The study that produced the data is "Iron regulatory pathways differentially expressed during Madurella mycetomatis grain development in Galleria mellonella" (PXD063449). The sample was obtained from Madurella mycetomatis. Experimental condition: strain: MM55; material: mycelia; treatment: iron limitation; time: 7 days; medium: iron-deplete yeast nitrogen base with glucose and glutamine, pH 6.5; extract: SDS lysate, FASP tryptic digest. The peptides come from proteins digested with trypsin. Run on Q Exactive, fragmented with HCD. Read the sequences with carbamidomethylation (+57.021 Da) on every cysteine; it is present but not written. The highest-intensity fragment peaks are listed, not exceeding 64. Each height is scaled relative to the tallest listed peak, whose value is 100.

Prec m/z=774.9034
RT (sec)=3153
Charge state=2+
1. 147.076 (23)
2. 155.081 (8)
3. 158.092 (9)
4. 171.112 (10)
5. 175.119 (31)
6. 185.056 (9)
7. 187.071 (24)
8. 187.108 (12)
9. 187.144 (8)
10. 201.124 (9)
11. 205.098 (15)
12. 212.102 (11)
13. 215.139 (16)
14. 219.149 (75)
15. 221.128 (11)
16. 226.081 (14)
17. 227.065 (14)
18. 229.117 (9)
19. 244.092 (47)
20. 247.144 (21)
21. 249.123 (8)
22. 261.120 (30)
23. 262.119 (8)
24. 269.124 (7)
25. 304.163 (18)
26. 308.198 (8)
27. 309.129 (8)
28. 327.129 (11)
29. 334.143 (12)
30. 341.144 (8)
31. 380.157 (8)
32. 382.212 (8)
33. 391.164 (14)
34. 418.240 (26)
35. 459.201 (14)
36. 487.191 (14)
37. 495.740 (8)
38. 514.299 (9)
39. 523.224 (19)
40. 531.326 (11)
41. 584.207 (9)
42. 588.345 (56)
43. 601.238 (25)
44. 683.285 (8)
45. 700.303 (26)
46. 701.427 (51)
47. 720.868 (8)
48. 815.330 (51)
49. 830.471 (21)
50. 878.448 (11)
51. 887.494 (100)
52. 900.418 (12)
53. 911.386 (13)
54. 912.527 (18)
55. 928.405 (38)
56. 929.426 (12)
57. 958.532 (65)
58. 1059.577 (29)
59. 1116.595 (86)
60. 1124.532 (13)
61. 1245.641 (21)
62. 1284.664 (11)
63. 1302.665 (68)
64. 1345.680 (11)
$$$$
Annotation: y1 = 175.119, y4 = 418.240, y5 = 531.326, y6 = 588.345, y7 = 701.427, y8 = 830.471, y9 = 887.494, y10 = 958.532, y11 = 1059.577, y12 = 1116.595, y13 = 1245.641, y14 = 1302.665, b2 = 247.144, b3 = 304.163, y1-NH3 = 158.092, y5-NH3 = 514.299, y14-H2O = 1284.664, a2 = 219.149, int. LG = 171.112, int. GE = 187.071, int. SV = 187.108, int. FG = 205.098, int. GEG-H2O = 226.081, int. GEG = 244.092, int. FGEG = 391.164
Hits:
1) VFGEGTAGELGLGSVR (0.99)
Elemental formula: C67H109N19O23
Theoretical neutral mass: 1547.7944 Da
Precursor error: -1.4 ppm
Matched intensity: 61%
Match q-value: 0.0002
Source protein: Protein pim1 (MMYC01_206576, A0A175W150)
Protein positions: 177-192
Organism: Madurella mycetomatis
Neutral mass: 1547.792 Da
Residues the ladder does not order: V1-F2, G13-V15